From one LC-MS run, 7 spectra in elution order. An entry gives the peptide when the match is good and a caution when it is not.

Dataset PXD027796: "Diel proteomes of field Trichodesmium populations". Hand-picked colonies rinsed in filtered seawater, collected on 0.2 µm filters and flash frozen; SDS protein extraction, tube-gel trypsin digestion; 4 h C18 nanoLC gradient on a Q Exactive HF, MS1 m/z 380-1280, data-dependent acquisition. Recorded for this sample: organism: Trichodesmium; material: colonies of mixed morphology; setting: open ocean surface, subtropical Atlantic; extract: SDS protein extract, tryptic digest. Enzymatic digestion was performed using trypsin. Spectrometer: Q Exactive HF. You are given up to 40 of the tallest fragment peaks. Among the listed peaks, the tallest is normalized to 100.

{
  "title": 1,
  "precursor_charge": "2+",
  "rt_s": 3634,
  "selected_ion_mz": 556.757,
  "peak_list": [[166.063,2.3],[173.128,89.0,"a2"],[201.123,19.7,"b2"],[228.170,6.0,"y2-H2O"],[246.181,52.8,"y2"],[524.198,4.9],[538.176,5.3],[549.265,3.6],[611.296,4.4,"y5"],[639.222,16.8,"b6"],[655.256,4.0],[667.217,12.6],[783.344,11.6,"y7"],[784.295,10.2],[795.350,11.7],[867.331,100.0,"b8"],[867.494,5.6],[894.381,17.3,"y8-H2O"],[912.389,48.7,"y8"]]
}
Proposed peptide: TVEGDDIDVK with a sodium ion in place of a proton (+21.982 Da); the site is not settled (90%)

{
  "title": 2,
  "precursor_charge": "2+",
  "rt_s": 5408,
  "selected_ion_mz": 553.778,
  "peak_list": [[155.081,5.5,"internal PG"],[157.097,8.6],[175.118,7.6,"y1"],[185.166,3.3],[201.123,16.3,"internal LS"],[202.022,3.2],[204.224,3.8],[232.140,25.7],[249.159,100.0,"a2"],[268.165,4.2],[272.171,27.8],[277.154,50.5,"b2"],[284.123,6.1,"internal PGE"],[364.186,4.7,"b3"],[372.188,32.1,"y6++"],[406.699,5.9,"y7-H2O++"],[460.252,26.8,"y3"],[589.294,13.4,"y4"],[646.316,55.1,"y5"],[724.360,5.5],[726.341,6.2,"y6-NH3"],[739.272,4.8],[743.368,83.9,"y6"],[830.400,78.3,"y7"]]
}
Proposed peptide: YLSPGELD[Carbamidomethyl]R (65%)

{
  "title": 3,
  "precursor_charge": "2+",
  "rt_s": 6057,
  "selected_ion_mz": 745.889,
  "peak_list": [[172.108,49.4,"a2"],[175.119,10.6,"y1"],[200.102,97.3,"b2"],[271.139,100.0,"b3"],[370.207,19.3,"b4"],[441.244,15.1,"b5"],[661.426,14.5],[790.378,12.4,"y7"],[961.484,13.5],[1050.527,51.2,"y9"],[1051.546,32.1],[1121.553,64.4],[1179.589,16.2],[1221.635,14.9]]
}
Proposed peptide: [Carbamidomethyl]-AAAVAFINNTASQR (40%)

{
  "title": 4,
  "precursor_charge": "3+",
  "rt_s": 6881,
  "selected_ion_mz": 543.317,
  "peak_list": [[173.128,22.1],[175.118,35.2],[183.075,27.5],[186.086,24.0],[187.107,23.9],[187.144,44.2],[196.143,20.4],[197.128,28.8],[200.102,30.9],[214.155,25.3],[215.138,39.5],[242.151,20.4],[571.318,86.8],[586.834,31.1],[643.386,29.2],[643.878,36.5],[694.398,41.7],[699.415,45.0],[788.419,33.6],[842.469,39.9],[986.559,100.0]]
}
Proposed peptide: unassigned

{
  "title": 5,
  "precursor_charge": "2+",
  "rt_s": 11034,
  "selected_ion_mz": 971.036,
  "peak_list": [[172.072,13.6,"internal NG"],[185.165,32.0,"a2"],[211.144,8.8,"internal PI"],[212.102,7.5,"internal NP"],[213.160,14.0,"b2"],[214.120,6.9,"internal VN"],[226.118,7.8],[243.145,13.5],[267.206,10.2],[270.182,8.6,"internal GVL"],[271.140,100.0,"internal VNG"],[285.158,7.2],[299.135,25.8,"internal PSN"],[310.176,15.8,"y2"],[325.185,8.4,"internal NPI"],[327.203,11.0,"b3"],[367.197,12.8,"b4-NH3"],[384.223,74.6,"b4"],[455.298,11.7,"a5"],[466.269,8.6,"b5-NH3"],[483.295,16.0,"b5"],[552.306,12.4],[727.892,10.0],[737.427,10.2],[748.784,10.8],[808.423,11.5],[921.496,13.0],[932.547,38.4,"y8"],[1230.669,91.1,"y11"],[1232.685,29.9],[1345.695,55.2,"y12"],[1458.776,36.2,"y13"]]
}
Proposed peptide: LVNGVLDPSNPILAN[Deamidated]IYK (80%)

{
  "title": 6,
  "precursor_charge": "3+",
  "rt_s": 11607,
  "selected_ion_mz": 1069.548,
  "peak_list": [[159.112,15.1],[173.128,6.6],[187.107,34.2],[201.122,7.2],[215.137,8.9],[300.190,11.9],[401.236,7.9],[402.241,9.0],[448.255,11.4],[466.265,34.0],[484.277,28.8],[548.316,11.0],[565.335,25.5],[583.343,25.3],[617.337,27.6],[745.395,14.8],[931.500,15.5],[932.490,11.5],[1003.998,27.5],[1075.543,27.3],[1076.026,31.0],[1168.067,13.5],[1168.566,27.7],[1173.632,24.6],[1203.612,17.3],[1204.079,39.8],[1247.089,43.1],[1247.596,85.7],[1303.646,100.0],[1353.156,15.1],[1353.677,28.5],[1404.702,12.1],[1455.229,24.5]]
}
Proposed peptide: not identified

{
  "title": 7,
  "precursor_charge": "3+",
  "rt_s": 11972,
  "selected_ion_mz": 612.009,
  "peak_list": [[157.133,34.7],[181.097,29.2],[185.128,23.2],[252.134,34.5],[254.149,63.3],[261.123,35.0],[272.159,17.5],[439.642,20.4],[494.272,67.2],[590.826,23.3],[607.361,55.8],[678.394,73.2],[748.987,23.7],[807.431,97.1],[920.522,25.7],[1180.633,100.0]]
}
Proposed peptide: unknown